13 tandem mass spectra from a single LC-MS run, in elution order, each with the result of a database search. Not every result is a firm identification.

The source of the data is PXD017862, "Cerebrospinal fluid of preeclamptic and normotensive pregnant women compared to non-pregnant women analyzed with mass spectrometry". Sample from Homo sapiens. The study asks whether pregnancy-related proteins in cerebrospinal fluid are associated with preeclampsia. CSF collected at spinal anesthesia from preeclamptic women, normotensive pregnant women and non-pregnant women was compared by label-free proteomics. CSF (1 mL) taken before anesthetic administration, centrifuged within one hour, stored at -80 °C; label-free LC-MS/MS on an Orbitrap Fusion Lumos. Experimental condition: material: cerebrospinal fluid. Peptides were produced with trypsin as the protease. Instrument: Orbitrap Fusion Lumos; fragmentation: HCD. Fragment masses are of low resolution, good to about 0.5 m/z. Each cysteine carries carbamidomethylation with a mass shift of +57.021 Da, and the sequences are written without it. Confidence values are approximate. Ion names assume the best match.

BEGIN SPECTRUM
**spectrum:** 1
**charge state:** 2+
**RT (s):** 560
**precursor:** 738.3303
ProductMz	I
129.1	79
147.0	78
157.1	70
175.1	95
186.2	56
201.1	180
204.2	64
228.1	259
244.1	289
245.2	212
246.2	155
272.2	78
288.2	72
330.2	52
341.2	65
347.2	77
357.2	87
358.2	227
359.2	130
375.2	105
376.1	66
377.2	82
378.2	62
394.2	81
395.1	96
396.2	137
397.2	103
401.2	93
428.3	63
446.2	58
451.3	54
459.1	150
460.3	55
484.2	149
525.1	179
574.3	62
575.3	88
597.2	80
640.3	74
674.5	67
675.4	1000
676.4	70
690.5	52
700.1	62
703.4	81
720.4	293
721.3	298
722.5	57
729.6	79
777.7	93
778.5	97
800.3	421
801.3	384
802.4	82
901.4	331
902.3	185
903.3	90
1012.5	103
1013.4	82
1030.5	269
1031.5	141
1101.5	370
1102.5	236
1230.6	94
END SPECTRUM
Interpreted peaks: 358.2 -> y3 +PNK; 459.1 -> y4 +T; 574.3 -> y5 +D; 703.4 -> y6 +E; 800.3 -> y7 +P; 901.4 -> y8 +T; 451.3 -> y8++; 1030.5 -> y9 +Q(deam); 1101.5 -> y10 +A; 1230.6 -> y11 +E; 175.1 -> b2 +SS; 375.2 -> b4 +AE; 446.2 -> b5 +A; 575.3 -> b6 +Q(deam); 129.1 -> y1-H2O; 244.1 -> y2-NH3; 341.2 -> y3-NH3; 1012.5 -> y9-H2O; 157.1 -> b2-H2O; 228.1 -> b3-H2O; 357.2 -> b4-H2O; 428.3 -> b5-H2O; 347.2 -> a4; 460.3 -> y4 isotope; 1013.4 -> y9-H2O isotope; 1031.5 -> y9 isotope; 1102.5 -> y10 isotope
Candidate: SSAEAQ(deam)TPEDTPNK
Probability: 75%
Runners-up: SSAEAQTPEDTPN(deam)K (20%)
Too few site-determining ions to place the modification firmly.
Source protein: Trans-Golgi network integral membrane protein 2 (TGOLN2, O43493)
Observed mass: 1474.646 Da

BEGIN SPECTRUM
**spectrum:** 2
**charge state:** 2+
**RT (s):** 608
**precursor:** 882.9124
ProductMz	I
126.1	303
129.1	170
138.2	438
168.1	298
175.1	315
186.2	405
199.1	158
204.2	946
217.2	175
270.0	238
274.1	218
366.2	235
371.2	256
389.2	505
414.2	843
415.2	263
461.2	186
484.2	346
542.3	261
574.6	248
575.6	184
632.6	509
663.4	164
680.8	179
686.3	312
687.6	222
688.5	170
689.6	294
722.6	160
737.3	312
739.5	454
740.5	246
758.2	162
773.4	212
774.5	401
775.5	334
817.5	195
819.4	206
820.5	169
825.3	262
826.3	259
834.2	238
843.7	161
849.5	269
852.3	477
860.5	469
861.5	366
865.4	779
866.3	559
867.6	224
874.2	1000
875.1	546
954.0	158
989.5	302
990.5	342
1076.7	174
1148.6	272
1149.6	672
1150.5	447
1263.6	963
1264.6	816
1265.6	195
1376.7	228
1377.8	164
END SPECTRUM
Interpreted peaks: 175.1 -> y1 +R; 414.2 -> y4 +PAA; 542.3 -> y5 +K; 686.3 -> y7 +GS; 773.4 -> y8 +S; 860.5 -> y9 +S; 989.5 -> y10 +Q(deam); 1149.6 -> y11 +C; 1263.6 -> y12 +N; 632.6 -> y12++; 1376.7 -> y13 +L; 739.5 -> y14++ +T; 825.3 -> y16++ +TA; 217.2 -> b2 +DT; 389.2 -> b4 +AT; 199.1 -> b2-H2O; 270.0 -> b3-H2O; 371.2 -> b4-H2O; 484.2 -> b5-H2O; 758.2 -> b7-H2O; 874.2 -> precursor-H2O++; 415.2 -> y4 isotope; 1150.5 -> y11 isotope; 1264.6 -> y12 isotope; 1377.8 -> y13 isotope
Candidate: DTATLNCQ(deam)SSGSKPAAR
Probability: 95%
Runners-up: none in contention
Source protein: Cell adhesion molecule 3 (CADM3, Q8N126)
Observed mass: 1763.810 Da

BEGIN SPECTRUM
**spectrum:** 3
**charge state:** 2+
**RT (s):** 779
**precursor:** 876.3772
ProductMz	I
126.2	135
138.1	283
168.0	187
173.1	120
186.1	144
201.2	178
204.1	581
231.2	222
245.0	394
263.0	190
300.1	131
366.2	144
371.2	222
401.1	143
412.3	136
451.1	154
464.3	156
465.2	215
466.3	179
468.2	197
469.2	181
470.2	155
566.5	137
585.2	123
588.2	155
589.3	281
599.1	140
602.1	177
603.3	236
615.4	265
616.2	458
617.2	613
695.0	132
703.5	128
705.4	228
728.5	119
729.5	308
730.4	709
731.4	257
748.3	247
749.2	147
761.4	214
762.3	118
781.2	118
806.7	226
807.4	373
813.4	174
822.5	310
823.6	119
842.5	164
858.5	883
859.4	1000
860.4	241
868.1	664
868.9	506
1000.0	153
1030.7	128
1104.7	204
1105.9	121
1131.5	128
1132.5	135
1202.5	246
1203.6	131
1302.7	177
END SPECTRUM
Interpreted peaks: 263.0 -> y2 +ED; 451.1 -> y4 +ST; 201.2 -> b2 +AE; 401.1 -> b4 +AE; 1131.5 -> b10; 566.5 -> b10++; 1202.5 -> b11 +A; 695.0 -> b13++ +VS; 173.1 -> a2; 616.2 -> a6; 1203.6 -> b11 isotope
Candidate: AEAEENEKETAVSTED
Probability: 99%
Runners-up: none in contention
Source protein: SPARC-like protein 1 (SPARCL1, Q14515)
Observed mass: 1750.740 Da

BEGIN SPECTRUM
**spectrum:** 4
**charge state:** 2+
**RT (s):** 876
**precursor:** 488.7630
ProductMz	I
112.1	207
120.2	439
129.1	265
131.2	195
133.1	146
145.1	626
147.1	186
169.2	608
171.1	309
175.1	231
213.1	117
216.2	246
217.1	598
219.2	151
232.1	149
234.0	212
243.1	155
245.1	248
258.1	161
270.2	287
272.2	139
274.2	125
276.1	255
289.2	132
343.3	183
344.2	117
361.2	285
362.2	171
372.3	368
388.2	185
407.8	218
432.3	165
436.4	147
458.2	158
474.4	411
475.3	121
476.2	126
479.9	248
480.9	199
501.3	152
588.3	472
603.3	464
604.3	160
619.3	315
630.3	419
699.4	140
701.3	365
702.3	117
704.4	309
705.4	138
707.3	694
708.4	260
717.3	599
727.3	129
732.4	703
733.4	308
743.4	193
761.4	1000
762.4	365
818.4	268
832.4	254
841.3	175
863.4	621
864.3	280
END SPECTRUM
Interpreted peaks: 147.1 -> y1 +K; 276.1 -> y2 +Q(deam); 476.2 -> y4 +SI; 274.2 -> y5++ +A; 707.3 -> y6 +C; 863.4 -> y7 +R; 432.3 -> y7++; 270.2 -> b2 +LR; 501.3 -> b4 +CA; 588.3 -> b5 +S; 701.3 -> b6 +I; 129.1 -> y1-H2O; 258.1 -> y2-H2O; 458.2 -> y4-H2O; 479.9 -> precursor-H2O++; 702.3 -> b6 isotope; 708.4 -> y6 isotope; 864.3 -> y7 isotope
Candidate: LRCASIQ(deam)K
Probability: 90%
Runners-up: none in contention
Source protein: Albumin (ALB, P02769)
Observed mass: 975.511 Da

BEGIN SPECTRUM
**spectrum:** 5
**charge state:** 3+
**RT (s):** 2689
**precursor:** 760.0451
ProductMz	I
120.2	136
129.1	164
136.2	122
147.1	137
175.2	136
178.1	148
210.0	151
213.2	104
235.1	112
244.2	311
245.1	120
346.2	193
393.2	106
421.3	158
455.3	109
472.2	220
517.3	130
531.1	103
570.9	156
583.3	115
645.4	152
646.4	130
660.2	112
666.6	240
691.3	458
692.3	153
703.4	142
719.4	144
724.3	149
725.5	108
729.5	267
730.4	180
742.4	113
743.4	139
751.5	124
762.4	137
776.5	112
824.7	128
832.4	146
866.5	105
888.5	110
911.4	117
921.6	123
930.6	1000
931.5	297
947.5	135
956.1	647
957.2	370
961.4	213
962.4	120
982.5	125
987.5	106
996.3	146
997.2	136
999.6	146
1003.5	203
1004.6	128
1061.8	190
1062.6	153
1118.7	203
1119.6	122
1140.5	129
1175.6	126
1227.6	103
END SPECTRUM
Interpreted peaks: nothing assigned
Candidate: no reliable match
Observed mass: 2277.113 Da

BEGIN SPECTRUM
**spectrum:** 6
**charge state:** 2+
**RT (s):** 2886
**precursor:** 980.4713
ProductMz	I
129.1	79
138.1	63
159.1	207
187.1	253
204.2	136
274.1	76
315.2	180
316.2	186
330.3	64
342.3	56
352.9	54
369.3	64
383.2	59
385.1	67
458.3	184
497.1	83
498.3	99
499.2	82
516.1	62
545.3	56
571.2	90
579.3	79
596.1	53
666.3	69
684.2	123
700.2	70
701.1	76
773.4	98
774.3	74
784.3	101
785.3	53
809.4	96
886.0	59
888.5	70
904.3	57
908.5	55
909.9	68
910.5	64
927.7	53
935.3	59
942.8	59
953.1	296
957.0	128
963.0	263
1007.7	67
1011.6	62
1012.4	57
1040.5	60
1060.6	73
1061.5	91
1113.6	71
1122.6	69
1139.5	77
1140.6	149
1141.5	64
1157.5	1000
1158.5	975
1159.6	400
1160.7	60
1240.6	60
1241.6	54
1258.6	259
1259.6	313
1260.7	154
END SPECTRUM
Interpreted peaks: 458.3 -> y4; 545.3 -> y5 +S; 773.4 -> y7 +NN; 888.5 -> y8 +D; 1060.6 -> y10 +GD; 1157.5 -> y11 +P; 579.3 -> y11++; 1258.6 -> y12 +T; 187.1 -> b2 +SV; 316.2 -> b3 +Q(deam); 516.1 -> b5 +LS; 129.1 -> y1-H2O; 1139.5 -> y11-H2O; 1140.6 -> y11-NH3; 1240.6 -> y12-H2O; 498.3 -> b5-H2O; 684.2 -> b6-H2O; 1141.5 -> y11-NH3 isotope
Candidate: SVQ(deam)LSWTPGDDNNSPITK
Probability: 85%
Runners-up: SVQLSWTPGDDNNSPITK picked at isotope +1 (10%)
Deamidation and a 13C precursor both add about 1 Da.
Source protein: Neuronal cell adhesion molecule (NRCAM, Q92823)
Observed mass: 1958.928 Da

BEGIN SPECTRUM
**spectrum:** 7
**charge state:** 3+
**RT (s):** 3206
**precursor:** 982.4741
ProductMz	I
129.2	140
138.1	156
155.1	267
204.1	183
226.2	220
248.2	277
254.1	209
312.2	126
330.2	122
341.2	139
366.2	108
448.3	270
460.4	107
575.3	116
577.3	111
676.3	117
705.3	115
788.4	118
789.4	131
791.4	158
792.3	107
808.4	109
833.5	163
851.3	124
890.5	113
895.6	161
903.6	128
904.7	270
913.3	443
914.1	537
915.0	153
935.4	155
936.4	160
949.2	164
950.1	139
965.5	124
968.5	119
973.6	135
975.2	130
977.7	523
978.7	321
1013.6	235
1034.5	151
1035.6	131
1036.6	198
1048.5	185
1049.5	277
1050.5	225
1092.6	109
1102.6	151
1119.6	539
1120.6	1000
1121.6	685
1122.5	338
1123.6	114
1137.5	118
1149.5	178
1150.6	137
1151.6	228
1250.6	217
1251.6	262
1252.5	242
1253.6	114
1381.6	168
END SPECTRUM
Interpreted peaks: 248.2 -> y2 +TK; 448.3 -> y4 +SI; 577.3 -> y5 +E; 705.3 -> y6 +Q; 833.5 -> y7 +Q; 1251.6 -> y11; 913.3 -> y17++; 949.2 -> y18++ +A; 788.4 -> b7; 935.4 -> b8 +F; 1048.5 -> b9 +L; 1119.6 -> b10 +A; 1120.6 -> b21++; 1381.6 -> y12-NH3; 312.2 -> b3-NH3; 1252.5 -> y11 isotope
Candidate: KLSENTDFLAPGVSSFTDSN(deam)QQESITK picked at isotope +1
Probability: 50%
Runners-up: KLSEN(deam)TDFLAPGVSSFTDSNQQESITK picked at isotope +1 (35%); none of these (15%)
Source protein: SPARC-like protein 1 (SPARCL1, Q14515)
Observed mass: 2944.400 Da (M+1 peak)

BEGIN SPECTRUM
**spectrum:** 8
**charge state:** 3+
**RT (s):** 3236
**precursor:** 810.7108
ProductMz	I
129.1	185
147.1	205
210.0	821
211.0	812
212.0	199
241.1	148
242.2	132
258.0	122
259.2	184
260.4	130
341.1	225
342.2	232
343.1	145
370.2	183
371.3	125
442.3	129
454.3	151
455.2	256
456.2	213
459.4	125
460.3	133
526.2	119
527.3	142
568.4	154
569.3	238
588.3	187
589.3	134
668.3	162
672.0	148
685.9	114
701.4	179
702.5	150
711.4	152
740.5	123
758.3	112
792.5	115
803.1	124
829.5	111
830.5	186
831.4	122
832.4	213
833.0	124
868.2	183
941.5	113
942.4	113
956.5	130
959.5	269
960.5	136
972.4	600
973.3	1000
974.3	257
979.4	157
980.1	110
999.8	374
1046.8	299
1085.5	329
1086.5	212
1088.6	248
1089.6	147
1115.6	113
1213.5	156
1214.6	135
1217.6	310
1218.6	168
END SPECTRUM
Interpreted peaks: 147.1 -> y1 +K; 460.3 -> y4 +Q(deam)AI; 589.3 -> y5 +E; 702.5 -> y6 +I; 830.5 -> y7 +Q; 959.5 -> y8 +E; 1088.6 -> y9 +E; 1217.6 -> y10 +E; 526.2 -> b6; 972.4 -> b10; 1085.5 -> b11 +L; 1213.5 -> b12 +Q; 672.0 -> b13++ +E; 129.1 -> y1-H2O; 442.3 -> y4-H2O; 941.5 -> y8-H2O; 831.4 -> y7 isotope; 960.5 -> y8 isotope; 1086.5 -> b11 isotope; 1089.6 -> y9 isotope; 1214.6 -> b12 isotope; 1218.6 -> y10 isotope
Candidate: VPGQGSSEDDLQEEEQIEQ(deam)AIK
Probability: 50%
Runners-up: VPGQGSSEDDLQEEEQ(deam)IEQAIK (45%)
Too few site-determining ions to place the modification firmly.
Source protein: Secretogranin-2 (SCG2, P13521)
Observed mass: 2429.111 Da

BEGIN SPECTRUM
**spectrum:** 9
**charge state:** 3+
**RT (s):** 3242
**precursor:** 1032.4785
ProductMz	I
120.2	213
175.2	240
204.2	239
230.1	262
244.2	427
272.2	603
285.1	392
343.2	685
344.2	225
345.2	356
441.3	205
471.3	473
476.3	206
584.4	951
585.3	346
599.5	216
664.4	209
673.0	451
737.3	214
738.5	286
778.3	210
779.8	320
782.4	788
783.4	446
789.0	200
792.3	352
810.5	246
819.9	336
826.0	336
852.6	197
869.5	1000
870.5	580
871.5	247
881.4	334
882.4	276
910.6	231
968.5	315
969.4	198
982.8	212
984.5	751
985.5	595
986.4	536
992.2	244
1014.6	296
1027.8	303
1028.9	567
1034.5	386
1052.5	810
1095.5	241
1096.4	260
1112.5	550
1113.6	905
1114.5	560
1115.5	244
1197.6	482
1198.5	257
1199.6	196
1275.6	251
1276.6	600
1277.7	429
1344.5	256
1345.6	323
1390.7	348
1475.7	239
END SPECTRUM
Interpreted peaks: 175.2 -> y1 +R; 272.2 -> y2 +P; 343.2 -> y3 +A; 471.3 -> y4 +Q; 584.4 -> y5 +L; 782.4 -> y7 +PT; 869.5 -> y8 +S; 984.5 -> y9 +D; 1112.5 -> y10 +Q; 1275.6 -> y11 +Y; 1390.7 -> y12 +N(deam); 285.1 -> b2 +FH; 881.4 -> b8; 441.3 -> b8++; 968.5 -> b9 +S; 1197.6 -> b11 +TQ; 599.5 -> b11++; 1344.5 -> b12 +F; 673.0 -> b12++; 1475.7 -> b13 +M; 738.5 -> b13++; 789.0 -> b14++ +T; 910.6 -> b16++ +QN(deam); 992.2 -> b17++ +Y; 1113.6 -> b19++ +QD; 1095.5 -> y10-NH3; 779.8 -> b14-H2O++; 810.5 -> b7 or y14++; 120.2 -> imm F; 585.3 -> y5 isotope; 783.4 -> y7 isotope; 870.5 -> y8 isotope; 969.4 -> b9 isotope; 985.5 -> y9 isotope; 1198.5 -> b11 isotope
Candidate: FHLGEPEASTQFMTQN(deam)YQDSPTLQAPR picked at isotope +1
Probability: 75%
Runners-up: FHLGEPEASTQFMTQNYQDSPTLQ(deam)APR picked at isotope +1 (10%); none of these (15%)
Source protein: Phosphatidylethanolamine-binding protein 4 (PEBP4, Q96S96)
Observed mass: 3094.414 Da (M+1 peak)

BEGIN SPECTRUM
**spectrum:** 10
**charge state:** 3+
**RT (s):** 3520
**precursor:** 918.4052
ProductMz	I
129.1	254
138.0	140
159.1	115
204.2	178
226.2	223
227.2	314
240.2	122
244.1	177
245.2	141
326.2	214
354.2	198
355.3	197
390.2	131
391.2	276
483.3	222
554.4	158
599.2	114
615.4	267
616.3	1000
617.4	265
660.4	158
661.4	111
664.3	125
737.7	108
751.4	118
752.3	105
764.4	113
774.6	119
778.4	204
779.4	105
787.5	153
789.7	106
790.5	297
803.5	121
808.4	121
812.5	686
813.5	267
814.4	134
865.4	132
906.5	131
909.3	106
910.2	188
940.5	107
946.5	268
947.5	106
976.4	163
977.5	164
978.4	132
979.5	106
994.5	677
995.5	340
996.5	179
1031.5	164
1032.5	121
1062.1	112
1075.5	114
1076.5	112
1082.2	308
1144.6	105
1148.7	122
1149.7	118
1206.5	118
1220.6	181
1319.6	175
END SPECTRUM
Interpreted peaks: 390.2 -> y3 +KQD; 616.3 -> y5 +PQ(deam); 946.5 -> y8 +GCI; 1075.5 -> y9 +E; 1206.5 -> y10 +M; 751.4 -> b6; 808.4 -> b7 +G; 994.5 -> b8 +W; 1220.6 -> b10 +PE; 660.4 -> b11++ +V; 774.6 -> b13++ +VE; 244.1 -> y2-H2O; 976.4 -> b8-H2O; 977.5 -> b8-NH3; 1319.6 -> b11 or y22++; 159.1 -> imm W; 617.4 -> y5 isotope; 947.5 -> y8 isotope; 995.5 -> b8 isotope
Candidate: DTNKYEGWPEVVEMEGCIPQ(deam)KQD
Probability: 65%
Runners-up: DTNKYEGWPEVVEMEGCIPQKQ(deam)D (20%); none of these (15%)
Too few site-determining ions to place the modification firmly.
Source protein: Protein FAM3C (FAM3C, Q92520)
Observed mass: 2752.194 Da

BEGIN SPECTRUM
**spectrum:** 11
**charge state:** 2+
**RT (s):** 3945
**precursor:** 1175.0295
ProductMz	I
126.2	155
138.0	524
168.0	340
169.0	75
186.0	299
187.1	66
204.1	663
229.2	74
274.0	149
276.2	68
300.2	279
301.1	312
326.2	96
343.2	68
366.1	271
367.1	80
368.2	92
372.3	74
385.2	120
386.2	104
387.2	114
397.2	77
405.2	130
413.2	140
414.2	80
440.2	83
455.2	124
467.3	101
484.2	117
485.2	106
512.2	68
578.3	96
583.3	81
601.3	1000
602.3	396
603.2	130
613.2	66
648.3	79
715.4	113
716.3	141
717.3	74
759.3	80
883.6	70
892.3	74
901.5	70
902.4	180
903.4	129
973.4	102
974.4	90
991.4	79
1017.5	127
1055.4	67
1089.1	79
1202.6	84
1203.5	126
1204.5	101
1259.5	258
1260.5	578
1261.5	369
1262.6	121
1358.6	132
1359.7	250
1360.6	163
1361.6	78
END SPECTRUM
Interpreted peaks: 276.2 -> y2 +EK; 405.2 -> y3 +E; 601.3 -> y5 +PV; 715.4 -> y6 +N; 901.5 -> y7 +W; 1202.6 -> y10 +GED; 1259.5 -> y11 +G; 1358.6 -> y12 +V; 186.0 -> b2 +AN; 301.1 -> b3 +N(deam); 485.2 -> b5 +IA; 648.3 -> b6 +Y; 892.3 -> b8 +ED; 991.4 -> b9 +V; 387.2 -> y3-H2O; 583.3 -> y5-H2O; 168.0 -> b2-H2O; 397.2 -> b4-NH3; 467.3 -> b5-H2O; 759.3 -> b7-H2O; 973.4 -> b9-H2O; 602.3 -> y5 isotope
Candidate: ANN(deam)IAYEDVVGGEDWNPVEEK
Probability: 60%
Runners-up: AN(deam)NIAYEDVVGGEDWNPVEEK (20%); ANNIAYEDVVGGEDWN(deam)PVEEK (10%)
Too few site-determining ions to place the modification firmly.
Source protein: Secretogranin-2 (SCG2, P13521)
Observed mass: 2348.044 Da

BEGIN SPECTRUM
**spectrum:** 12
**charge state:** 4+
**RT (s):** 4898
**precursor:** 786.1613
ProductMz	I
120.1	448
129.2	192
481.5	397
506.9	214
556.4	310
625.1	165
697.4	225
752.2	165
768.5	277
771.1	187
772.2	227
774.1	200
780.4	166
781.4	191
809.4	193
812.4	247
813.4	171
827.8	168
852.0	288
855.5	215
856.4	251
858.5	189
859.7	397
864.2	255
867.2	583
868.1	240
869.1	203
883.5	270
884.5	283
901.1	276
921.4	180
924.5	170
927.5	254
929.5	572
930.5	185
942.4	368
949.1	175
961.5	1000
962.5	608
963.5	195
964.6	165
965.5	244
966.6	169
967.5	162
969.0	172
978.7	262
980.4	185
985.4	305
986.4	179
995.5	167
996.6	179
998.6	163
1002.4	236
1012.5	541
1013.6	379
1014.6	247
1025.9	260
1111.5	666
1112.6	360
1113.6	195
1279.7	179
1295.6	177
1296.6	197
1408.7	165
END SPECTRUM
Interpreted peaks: 961.5 -> y7; 481.5 -> y7++; 1279.7 -> y10 +GNF; 867.2 -> y14++; 812.4 -> b7; 883.5 -> b8 +A; 1012.5 -> b9 +E; 506.9 -> b9++; 1111.5 -> b10 +V; 556.4 -> b10++; 1295.6 -> b12 +IA; 1408.7 -> b13 +L; 809.4 -> y13-H2O++; 855.5 -> a8; 781.4 -> precursor-H2O++++; 120.1 -> imm F; 962.5 -> y7 isotope; 1013.6 -> b9 isotope; 1112.6 -> b10 isotope
Candidate: SVHPYEVAEVIALPVEQGNFPYLQWVR picked at isotope +1
Probability: 90%
Runners-up: none in contention
Source protein: Protein CutA (CUTA, O60888)
Observed mass: 3140.616 Da (M+1 peak)

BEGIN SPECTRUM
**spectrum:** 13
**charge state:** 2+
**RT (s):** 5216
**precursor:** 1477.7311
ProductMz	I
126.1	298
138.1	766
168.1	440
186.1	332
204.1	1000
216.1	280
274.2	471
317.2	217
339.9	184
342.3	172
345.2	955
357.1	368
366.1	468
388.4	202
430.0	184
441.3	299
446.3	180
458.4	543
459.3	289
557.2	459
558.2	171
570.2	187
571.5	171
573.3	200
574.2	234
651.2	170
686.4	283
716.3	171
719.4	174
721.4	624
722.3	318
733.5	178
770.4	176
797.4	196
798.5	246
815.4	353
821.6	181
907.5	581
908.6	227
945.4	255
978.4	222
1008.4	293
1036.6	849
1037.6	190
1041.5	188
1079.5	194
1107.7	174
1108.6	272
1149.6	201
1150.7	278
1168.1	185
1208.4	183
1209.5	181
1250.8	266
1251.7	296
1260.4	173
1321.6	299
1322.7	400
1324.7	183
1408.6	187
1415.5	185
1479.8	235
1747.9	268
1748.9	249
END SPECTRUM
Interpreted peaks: 204.1 -> y2 +GK; 446.3 -> y4 +EL; 574.2 -> y5 +Q; 721.4 -> y6 +F; 907.5 -> y8 +SV; 1036.6 -> y9 +E; 1149.6 -> y10 +L; 1250.8 -> y11 +T; 1321.6 -> y12 +A; 216.1 -> b2 +TN; 345.2 -> b3 +E; 458.4 -> b4 +I; 557.2 -> b5 +V; 686.4 -> b6 +E; 815.4 -> b7 +E; 1107.7 -> b9 +Q(deam)Y; 186.1 -> y2-H2O; 441.3 -> b4-NH3; 797.4 -> b7-H2O; 798.5 -> b7-NH3; 1415.5 -> b12-H2O; 1079.5 -> a9; 317.2 -> y3 or a3; 558.2 -> b5 isotope; 722.3 -> y6 isotope; 908.6 -> y8 isotope; 1037.6 -> y9 isotope
Candidate: TNEIVEEQ(deam)YTPQSLATLESVFQELGK
Probability: 55%
Runners-up: TNEIVEEQYTPQ(deam)SLATLESVFQELGK (35%)
Too few site-determining ions to place the modification firmly.
Source protein: Secretogranin-2 (SCG2, P13521)
Observed mass: 2953.448 Da